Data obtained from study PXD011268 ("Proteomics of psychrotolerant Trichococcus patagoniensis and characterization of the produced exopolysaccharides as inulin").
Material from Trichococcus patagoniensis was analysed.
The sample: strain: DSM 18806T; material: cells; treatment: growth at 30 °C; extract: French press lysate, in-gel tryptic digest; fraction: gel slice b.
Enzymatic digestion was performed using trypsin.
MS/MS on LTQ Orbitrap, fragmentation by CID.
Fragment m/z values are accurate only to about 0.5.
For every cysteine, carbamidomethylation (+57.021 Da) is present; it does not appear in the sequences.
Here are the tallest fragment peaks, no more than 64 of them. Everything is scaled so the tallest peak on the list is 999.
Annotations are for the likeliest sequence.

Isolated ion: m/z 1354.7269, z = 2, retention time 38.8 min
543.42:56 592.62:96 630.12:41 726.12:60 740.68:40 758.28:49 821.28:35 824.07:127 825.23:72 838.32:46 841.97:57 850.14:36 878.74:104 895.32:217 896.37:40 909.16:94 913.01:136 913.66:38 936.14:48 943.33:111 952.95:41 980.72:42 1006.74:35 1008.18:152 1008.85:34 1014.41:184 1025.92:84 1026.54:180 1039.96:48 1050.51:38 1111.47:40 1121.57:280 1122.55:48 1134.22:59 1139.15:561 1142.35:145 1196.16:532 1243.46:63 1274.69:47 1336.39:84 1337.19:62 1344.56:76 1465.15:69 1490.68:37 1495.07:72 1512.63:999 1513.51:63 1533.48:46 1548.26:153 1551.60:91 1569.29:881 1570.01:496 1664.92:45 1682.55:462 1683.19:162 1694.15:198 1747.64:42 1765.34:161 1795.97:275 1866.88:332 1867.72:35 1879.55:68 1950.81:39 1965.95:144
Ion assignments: y5 = 543.42 | y6 +S = 630.12 | y7 +Q = 758.28 | y9 +NA = 943.33 | y10 +A = 1014.41 | y12 +GA = 1142.35 | y13 +T = 1243.46 | y14 +T = 1344.56 | y16 +PA = 1512.63 | y17 +G = 1570.01 | y18 +L = 1682.55 | y18++ = 841.97 | y19 +I = 1795.97 | y20 +A = 1866.88 | y21 +V = 1965.95 | b10 = 1026.54 | b21 = 1950.81 | y17-H2O = 1551.60 | y18-H2O = 1664.92 | b7-NH3 = 726.12 | b8-H2O = 824.07 | b9-H2O = 895.32 | b10-H2O = 1008.18 | b11-H2O = 1121.57 | a11 = 1111.47 | y16 iso1 = 1513.51 | y20 iso1 = 1867.72
Sequences that fit:
* LATEDNVVAILGPATTGAANAQSPAVTR 0.99
Matched intensity: 52%